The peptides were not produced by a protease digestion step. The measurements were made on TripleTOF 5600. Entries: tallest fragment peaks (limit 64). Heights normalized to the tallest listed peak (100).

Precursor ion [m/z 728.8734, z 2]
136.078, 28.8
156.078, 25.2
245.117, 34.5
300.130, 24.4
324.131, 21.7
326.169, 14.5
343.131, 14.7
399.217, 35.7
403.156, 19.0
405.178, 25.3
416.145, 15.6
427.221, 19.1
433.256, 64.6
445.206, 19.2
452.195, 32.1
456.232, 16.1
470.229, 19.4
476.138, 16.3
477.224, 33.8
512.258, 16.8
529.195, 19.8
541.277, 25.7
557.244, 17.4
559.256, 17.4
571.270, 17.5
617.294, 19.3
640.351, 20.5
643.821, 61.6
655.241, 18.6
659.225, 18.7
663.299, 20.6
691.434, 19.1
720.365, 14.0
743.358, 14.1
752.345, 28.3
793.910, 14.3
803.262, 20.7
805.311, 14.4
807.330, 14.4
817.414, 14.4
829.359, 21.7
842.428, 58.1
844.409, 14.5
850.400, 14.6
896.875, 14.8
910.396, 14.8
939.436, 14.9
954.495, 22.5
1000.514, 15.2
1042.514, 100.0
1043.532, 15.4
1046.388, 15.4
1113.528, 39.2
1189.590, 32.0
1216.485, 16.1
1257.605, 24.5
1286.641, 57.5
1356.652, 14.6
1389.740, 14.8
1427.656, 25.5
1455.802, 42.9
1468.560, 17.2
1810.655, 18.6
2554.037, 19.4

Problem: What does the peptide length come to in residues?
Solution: Peptide length = 14 residues.

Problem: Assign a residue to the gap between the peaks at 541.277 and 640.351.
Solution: The spacing of 99.074 matches valine (V), whose residue mass is 99.068.

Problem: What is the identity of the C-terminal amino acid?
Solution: Histidine, H.

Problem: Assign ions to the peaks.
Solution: 156.078 y1; 470.229 y4; 541.277 y5; 640.351 y6; 1042.514 y10; 1189.590 y11; 1286.641 y12; 643.821 y12++; 817.414 b8; 720.365 parent-NH3++

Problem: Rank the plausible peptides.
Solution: AVPFSLDSVANSIH, probable, 90%

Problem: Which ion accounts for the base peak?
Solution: Peak m/z 1042.514 -> y10: the last 10 residues (SLDSVANSIH), charge 1+.

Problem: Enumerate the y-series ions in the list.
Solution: y1, y4, y5, y6, y10, y11 and y12.